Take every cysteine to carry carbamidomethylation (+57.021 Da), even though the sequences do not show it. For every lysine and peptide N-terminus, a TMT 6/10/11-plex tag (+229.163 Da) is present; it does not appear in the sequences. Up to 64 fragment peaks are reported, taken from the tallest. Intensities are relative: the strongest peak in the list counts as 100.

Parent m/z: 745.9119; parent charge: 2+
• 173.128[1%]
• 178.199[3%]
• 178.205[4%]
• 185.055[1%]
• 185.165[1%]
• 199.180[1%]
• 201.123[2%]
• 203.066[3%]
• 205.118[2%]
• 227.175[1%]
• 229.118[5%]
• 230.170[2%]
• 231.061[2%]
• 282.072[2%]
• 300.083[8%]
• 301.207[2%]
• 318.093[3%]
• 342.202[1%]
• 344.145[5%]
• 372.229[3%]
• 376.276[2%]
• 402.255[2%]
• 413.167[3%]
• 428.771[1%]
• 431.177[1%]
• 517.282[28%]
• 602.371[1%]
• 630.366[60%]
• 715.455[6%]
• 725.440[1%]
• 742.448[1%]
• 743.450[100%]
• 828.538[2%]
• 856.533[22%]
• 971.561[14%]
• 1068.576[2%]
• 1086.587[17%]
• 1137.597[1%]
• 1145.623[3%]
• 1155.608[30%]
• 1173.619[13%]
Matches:
* ATDLLLDDSLVS (0.99)
Modified residues: only the fixed ones
Theoretical neutral mass: 1489.8078 Da
Matched intensity: 94%
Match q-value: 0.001
From protein: Peroxiredoxin-5, mitochondrial (Prdx5, P99029)
Taxon: Mus musculus
Cleavage: one end was not made by the enzyme
Order not shown by the fragments: V11-S12
Explained peaks: 205.12 (y2 +VS); 301.21 (b1 +A); 402.26 (b2 +T); 517.28 (b3 +D); 630.37 (b4 +L); 743.45 (b5 +L); 856.53 (b6 +L); 971.56 (b7 +D); 1086.59 (b8 +D); 1173.62 (b9 +S); 725.44 (b5-H2O); 1068.58 (b8-H2O); 1155.61 (b9-H2O); 602.37 (a4); 715.46 (a5); 828.54 (a6); 1145.62 (a9); 173.13 (int. SL-CO); 185.06 (int. DS-H2O); 199.18 (int. LL-CO); 201.12 (int. SL); 203.07 (int. DS); 227.18 (int. LL); 229.12 (int. DL); 231.06 (int. DD); 300.08 (int. DDS-H2O); 318.09 (int. DDS); 342.20 (int. DLL); 344.15 (int. LDD); 431.18 (int. LDDS); 230.17 (cleaved tag)

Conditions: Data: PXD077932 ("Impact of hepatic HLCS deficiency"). Sample organism: Mus musculus. Recorded for this sample: run type: fraction series; material: liver; genotype: Hlcs floxed; time: 24 h fasted; tmt mix: eGFP-injected control and iCre-injected Hlcs liver knockout; fraction: 16. For digestion, trypsin was used. Instrument used: Orbitrap Fusion Lumos. Fragmentation used: HCD.